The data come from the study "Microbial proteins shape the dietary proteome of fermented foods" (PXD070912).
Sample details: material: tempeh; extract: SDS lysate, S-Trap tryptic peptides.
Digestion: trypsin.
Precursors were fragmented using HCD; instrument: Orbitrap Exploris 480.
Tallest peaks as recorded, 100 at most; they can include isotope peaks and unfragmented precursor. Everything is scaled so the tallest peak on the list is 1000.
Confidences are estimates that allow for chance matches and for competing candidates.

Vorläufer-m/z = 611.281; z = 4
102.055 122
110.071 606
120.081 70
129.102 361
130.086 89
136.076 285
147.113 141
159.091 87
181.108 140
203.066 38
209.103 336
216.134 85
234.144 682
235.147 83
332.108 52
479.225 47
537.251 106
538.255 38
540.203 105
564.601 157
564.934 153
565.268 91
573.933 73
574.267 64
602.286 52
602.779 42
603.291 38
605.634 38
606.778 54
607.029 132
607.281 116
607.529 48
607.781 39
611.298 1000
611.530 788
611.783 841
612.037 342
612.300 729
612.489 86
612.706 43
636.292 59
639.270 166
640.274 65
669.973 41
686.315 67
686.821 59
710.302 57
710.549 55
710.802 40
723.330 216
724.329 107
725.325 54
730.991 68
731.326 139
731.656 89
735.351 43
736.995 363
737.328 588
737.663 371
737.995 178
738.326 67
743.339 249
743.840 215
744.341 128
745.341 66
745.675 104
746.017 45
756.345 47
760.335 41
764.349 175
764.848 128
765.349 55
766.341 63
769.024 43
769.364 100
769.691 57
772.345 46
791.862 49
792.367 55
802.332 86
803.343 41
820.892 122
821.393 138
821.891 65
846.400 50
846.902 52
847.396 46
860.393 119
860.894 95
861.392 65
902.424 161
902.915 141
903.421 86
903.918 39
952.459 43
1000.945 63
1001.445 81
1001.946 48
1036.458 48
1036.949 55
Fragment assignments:
234.144: y2+
110.071: immonium H
737.328: b19+++ isotope
737.663: b19+++ 2nd isotope
736.995: b19+++
129.102: y1-H2O+
209.103: b2+
136.076: immonium Y
743.339: b13++
723.330: y6+
743.840: b13++ isotope
737.995: b19+++ 3rd isotope
764.349: y13++
639.270: b6+
902.424: y15++
147.113: y1+
181.108: a2+
821.393: y14++ isotope
607.029: p-NH3++++
764.848: y13++ isotope
744.341: b13++ 2nd isotope
820.892: y14++
102.055: immonium E
860.393: y7+
607.281: p-NH3++++ isotope
724.329: y6+ isotope
537.251: y5+
540.203: b5+
769.364: y20+++ isotope
130.086: y1-NH3+
159.091: immonium W
802.332: b7+
216.134: y2-H2O+
235.147: y2+ isotope
573.933: b15+++
686.315: b12++
640.274: b6+ isotope
861.392: y7+ isotope
821.891: y14++ 2nd isotope
574.267: b15+++ isotope
686.821: b12++ isotope
769.691: y20+++ 2nd isotope
792.367: b14++ isotope
765.349: y13++ 2nd isotope
606.778: p-H2O++++
332.108: internal SDE
791.862: b14++
607.529: p-NH3++++ 2nd isotope
479.225: y8++
769.024: y20+++
607.781: p-NH3++++ 3rd isotope
203.066: internal SD
538.255: y5+ isotope
Leading candidate: HASDEVYLGQRDNPHWTSDSK
Estimated confidence: 99%
Competing matches: n/a
Elemental formula: C104H152N32O37
Theoretical neutral mass: 2441.0996 Da
Explained intensity: 56%
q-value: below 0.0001
Neutral mass: 2441.095 Da
Order not shown by the fragments: S3-E5, G9-D12, T17-D19